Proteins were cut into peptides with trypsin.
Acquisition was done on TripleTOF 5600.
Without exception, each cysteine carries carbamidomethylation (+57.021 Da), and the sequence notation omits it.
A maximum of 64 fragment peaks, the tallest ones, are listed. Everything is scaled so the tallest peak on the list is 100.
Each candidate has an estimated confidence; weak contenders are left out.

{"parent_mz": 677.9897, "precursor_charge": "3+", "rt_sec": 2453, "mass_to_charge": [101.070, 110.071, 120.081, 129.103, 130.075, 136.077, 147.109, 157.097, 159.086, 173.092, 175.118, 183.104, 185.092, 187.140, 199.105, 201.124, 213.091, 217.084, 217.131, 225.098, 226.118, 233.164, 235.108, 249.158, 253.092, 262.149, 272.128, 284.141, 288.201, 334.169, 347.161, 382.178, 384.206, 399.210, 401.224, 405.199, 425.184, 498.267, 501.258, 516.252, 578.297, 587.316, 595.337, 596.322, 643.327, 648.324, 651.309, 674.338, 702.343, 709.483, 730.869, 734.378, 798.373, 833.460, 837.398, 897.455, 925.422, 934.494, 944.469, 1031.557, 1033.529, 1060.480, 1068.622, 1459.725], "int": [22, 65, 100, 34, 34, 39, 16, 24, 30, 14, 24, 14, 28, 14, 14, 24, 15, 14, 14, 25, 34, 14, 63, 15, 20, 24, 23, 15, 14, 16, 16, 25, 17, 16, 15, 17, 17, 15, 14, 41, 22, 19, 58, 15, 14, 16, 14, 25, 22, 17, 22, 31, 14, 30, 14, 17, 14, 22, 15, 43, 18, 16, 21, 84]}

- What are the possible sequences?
  SPSWDPFRDWYPVHSR
Posterior probability: 0.99

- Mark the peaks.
  110.071 = immonium H | 120.081 = immonium F | 136.077 = immonium Y | 157.097 = a2 | 175.118 = y1 | 185.092 = b2 | 262.149 = y2 | 272.128 = b3 | 382.178 = y3-NH3 | 399.210 = y3 | 578.297 = y5-NH3 | 595.337 = y5 | 944.469 = y7 | 1459.725 = y11

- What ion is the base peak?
  Identity of m/z 120.081: immonium F - the immonium ion of phenylalanine.

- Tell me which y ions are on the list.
  y1, y2, y3, y5, y7 and y11.

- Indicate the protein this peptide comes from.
  Heat shock protein beta-1 (HSPB1, G1T3V2), residues 13 to 28.